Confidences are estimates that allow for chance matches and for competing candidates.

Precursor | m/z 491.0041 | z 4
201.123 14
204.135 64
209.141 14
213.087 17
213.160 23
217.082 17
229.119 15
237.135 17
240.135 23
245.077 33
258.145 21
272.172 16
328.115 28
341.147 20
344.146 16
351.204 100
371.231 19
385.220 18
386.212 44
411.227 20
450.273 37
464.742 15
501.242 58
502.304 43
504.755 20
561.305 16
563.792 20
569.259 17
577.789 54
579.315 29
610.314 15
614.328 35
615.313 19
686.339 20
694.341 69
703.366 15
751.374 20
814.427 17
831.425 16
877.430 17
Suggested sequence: KEIEDAKPN[Deamidated]GALDEVFGK
Estimated probability: 90%
Calculated mass: 1959.9789 Da; Mass error: +4.3 ppm; Explained intensity: 58%; Precursor neutral mass: 1959.987 Da; Residues the ladder does not order: K1-E2, E4-A6, P8-A11, G17-K18
Assignments: 351.204 is y(3)+ | 694.341 is y(6)+ | 204.135 is y(2)+ | 577.789 is b(11)++ | 450.273 is y(4)+ | 245.077 is ED internal | 579.315 is y(5)+ | 240.135 is b(2)-H2O+ | 258.145 is b(2)+ | 504.755 is b(9)-H2O++ | 686.339 is b(6)+ | 341.147 is PN[Deamidated]GA internal | 371.231 is b(3)+ | 213.087 is PN[Deamidated] internal | 814.427 is b(7)+ | 569.259 is PN[Deamidated]GALD internal | 217.082 is ED-CO internal | 561.305 is y(5)-H2O+ | 344.146 is DEV internal | 229.119 is LD internal | 201.123 is LD-CO internal

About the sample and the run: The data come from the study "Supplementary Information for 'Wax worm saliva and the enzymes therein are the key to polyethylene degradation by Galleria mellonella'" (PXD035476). The specimen is from Galleria mellonella. Proteins were proteolysed with trypsin. The instrument used was Q Exactive HF.